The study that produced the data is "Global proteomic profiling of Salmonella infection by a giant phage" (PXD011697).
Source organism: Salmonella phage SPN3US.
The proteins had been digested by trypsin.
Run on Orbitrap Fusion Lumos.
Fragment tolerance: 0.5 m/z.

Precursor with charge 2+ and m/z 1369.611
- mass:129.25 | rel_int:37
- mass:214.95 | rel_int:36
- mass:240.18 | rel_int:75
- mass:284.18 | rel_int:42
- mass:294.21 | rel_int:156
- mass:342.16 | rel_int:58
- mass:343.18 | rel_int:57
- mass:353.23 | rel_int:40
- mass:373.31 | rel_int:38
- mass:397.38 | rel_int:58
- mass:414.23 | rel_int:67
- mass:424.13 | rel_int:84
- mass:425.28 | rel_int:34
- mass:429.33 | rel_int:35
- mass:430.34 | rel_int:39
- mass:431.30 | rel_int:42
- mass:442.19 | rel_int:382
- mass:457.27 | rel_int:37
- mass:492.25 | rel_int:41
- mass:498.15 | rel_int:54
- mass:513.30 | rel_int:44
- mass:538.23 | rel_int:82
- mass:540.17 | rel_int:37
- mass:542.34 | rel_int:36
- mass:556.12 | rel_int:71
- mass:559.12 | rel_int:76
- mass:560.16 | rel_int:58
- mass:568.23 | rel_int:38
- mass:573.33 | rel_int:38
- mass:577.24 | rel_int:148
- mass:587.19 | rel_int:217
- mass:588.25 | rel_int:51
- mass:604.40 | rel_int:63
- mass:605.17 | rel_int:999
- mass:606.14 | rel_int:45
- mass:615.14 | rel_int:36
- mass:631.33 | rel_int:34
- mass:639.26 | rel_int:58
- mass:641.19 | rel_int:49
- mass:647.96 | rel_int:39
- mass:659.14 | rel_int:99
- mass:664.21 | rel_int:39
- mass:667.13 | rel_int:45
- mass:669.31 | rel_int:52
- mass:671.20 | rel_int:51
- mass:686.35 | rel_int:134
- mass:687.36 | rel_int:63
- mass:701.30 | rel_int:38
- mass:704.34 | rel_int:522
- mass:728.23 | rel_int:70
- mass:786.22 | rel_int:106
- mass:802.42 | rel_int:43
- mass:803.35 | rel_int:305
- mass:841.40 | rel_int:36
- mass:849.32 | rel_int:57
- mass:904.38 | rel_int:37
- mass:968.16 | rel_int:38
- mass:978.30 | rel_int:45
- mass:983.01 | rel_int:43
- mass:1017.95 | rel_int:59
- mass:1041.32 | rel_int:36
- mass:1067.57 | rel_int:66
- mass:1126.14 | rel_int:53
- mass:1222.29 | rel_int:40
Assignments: 294.21 [y2]; 556.12 [y4]; 671.20 [y5]; 728.23 [y6]; 841.40 [y7]; 978.30 [y8]; 1017.95 [y18^2+]; 1067.57 [y19^2+]; 442.19 [b4]; 605.17 [b5]; 704.34 [b6]; 803.35 [b7]; 538.23 [y4-H2O]; 424.13 [b4-H2O]; 587.19 [b5-H2O]; 686.35 [b6-H2O]; 786.22 [b7-NH3]; 414.23 [a4]; 577.24 [a5]; 425.28 [b4-H2O isotope]; 606.14 [b5 isotope]
Proposed peptides: {"(+26.02)-EGDNYVVLSDILGDEDHLGDM(+15.99)DFK": 0.40}
Measured neutral mass: 2737.207 Da